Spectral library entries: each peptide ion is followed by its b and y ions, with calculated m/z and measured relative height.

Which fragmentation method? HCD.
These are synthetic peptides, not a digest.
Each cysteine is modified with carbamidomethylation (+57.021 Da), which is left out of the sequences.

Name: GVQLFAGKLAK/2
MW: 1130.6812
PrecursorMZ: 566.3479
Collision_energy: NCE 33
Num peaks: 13
147.113 86 y1
157.097 60 b2
218.150 15 y2
285.156 100 b3
398.240 21 b4
488.303 30 y9²⁺
516.350 18 y5
545.308 21 b5
587.388 35 y6
616.345 7 b6
734.456 77 y7
847.540 42 y8
975.599 11 y9

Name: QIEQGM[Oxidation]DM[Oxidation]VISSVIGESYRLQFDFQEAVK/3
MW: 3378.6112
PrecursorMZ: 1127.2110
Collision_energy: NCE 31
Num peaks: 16
147.113 100 y1
242.150 89 b2
246.181 55 y2
317.218 80 y3
371.193 59 b3
446.261 60 y4
574.320 25 y5
721.388 94 y6
836.415 27 y7
908.947 54 y15²⁺
965.489 33 y16²⁺
983.483 38 y8
1058.539 23 y18²⁺
1102.055 56 y19²⁺
1158.597 67 y20²⁺
1630.822 33 y13

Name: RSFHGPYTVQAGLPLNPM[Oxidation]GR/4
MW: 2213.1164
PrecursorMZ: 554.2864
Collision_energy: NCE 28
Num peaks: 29
175.119 1 y1
232.140 1 y2
238.618 4 y4²⁺
295.639 1 y5²⁺
391.209 1 b3
391.865 6 b10³⁺
400.708 51 y7²⁺
415.544 4 b11³⁺
423.206 3 b7²⁺
434.551 3 b12³⁺
457.250 2 y8²⁺
473.730 13 b8²⁺
476.229 26 y4
523.264 14 b9²⁺
528.268 7 b4
585.289 2 b5
587.294 45 b10²⁺
590.271 26 y5
622.812 24 b11²⁺
651.323 100 b12²⁺
682.342 1 b6
685.366 1 y13²⁺
703.356 11 y6
707.865 18 b13²⁺
800.408 50 y7
845.405 2 b7
946.453 2 b8
1045.521 8 b9
1301.639 4 b12

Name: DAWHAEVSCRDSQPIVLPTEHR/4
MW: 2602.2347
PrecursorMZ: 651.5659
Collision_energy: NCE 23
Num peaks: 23
175.119 3 y1
312.178 2 y2
320.164 33 y5²⁺
376.706 15 y6²⁺
426.238 2 y11³⁺
426.240 2 y7²⁺
514.885 7 b13³⁺
531.309 5 y9²⁺
542.268 5 y4
547.235 10 b14³⁺
584.930 11 b15³⁺
617.953 15 b16³⁺
639.321 100 y5
655.648 5 b17³⁺
698.685 2 y18³⁺
744.371 4 y19³⁺
752.405 20 y6
771.823 71 b13²⁺
820.350 4 b14²⁺
851.473 27 y7
876.892 42 b15²⁺
926.426 48 b16²⁺
982.968 13 b17²⁺

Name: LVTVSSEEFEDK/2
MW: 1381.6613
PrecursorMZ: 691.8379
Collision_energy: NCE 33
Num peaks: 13
147.113 30 y1
213.160 89 b2
262.140 23 y2
314.207 39 b3
391.182 15 y3
538.251 32 y4
667.293 18 y5
796.336 11 y6
883.368 28 y7
970.400 100 y8
1069.468 28 y9
1170.516 83 y10
1269.584 6 y11

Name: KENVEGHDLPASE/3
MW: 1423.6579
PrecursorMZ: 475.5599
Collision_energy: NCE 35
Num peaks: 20
148.060 64 y1
235.092 37 y2
258.145 2 b2
306.130 1 y3
372.188 1 b3
397.693 8 b7²⁺
403.182 1 y4
455.207 100 b8²⁺
471.256 2 b4
511.749 37 b9²⁺
560.275 8 b10²⁺
584.267 1 y11²⁺
595.794 5 b11²⁺
600.299 2 b5
631.293 1 y6
639.310 1 b12²⁺
657.320 2 b6
794.379 2 b7
909.406 7 b8
1022.490 9 b9

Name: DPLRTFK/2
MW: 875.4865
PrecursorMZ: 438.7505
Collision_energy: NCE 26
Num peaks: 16
147.113 4 y1
213.087 1 b2
276.169 1 y4²⁺
292.164 1 b5²⁺
294.181 1 y2
326.171 1 b3
332.711 1 y5²⁺
365.698 1 b6²⁺
381.237 100 y6²⁺
395.229 1 y3
482.272 1 b4
551.330 2 y4
583.320 1 b5
664.414 4 y5
730.388 5 b6
761.467 1 y6

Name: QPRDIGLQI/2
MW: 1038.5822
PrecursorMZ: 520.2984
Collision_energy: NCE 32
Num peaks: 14
132.102 25 y1
260.160 16 y2
334.180 2 b6²⁺
382.220 11 b3
390.722 14 b7²⁺
454.751 20 b8²⁺
456.269 2 y8²⁺
497.247 6 b4
610.331 5 b5
667.352 48 b6
780.436 100 b7
814.478 2 y7
908.495 29 b8
911.531 3 y8

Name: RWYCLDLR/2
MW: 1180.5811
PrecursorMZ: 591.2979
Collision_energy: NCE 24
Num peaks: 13
175.119 3 y1
288.203 100 y2
343.188 1 b2
403.230 1 y3
447.700 1 b6²⁺
506.251 1 b3
666.282 1 b4
676.345 1 y5
779.366 1 b5
839.408 1 y6
894.393 75 b6
1007.477 2 b7
1025.487 2 y7

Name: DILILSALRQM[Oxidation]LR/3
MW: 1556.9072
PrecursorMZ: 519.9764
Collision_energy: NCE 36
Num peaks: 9
175.119 30 y1
229.118 73 b2
288.203 8 y2
342.202 27 b3
452.263 8 y7²⁺
495.779 23 y8²⁺
552.321 79 y9²⁺
608.863 70 y10²⁺
665.405 100 y11²⁺

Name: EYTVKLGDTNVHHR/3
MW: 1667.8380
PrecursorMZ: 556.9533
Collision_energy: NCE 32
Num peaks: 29
175.119 43 y1
225.122 27 y3²⁺
274.656 11 y4²⁺
293.113 22 b2
312.178 51 y2
331.678 8 y5²⁺
382.202 43 y6²⁺
394.161 17 b3
439.715 8 y7²⁺
449.237 83 y3
468.226 39 y8²⁺
493.229 3 b4
524.768 68 y9²⁺
548.305 27 y4
588.815 100 y10²⁺
621.324 3 b5
638.349 36 y11²⁺
662.348 13 y5
679.341 7 b12²⁺
688.873 69 y12²⁺
734.408 4 b6
747.870 3 b13²⁺
763.396 14 y6
770.405 8 y13²⁺
878.423 5 y7
906.457 8 b8
935.444 24 y8
1048.528 16 y9
1121.547 3 b10